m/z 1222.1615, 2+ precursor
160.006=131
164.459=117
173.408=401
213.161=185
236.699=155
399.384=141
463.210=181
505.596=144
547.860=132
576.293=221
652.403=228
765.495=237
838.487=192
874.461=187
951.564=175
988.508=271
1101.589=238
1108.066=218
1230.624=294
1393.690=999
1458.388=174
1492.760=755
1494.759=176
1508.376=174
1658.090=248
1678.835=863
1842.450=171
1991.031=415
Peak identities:
y3 +QC(+57.02)R: 463.210
y4 +L: 576.293
y7 +NAL: 874.461
y8 +N: 988.508
y9 +I: 1101.589
y10 +E: 1230.624
y11 +Y: 1393.690
y12 +V: 1492.760
y13 +W: 1678.835
b2 +LV: 213.161
b7: 652.403
b8 +L: 765.495
b9 +W: 951.564
Rank 1: LVIAGPTLWVYEINNALLQC(+57.02)R
Est. probability: 0.99
Also possible: n/a
Elemental formula: C112H179N29O30S | Monoisotopic mass: 2442.3093 Da | Precursor error: -0.4 ppm | Share of listed intensity explained: 62% | Bond coverage: 11 of 20 | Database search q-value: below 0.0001 | Measured neutral mass: 2442.308 Da | Order not shown by the fragments: L1-V2, I3-T7, N15-L17, Q19-R21

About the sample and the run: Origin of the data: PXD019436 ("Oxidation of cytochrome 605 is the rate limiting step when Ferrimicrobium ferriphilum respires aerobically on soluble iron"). Source species: Ferrimicrobium acidiphilum DSM 19497. Sample details: strain: DSM 19497; material: cells. The peptides come from proteins digested with trypsin. These are HCD spectra acquired on Orbitrap Fusion.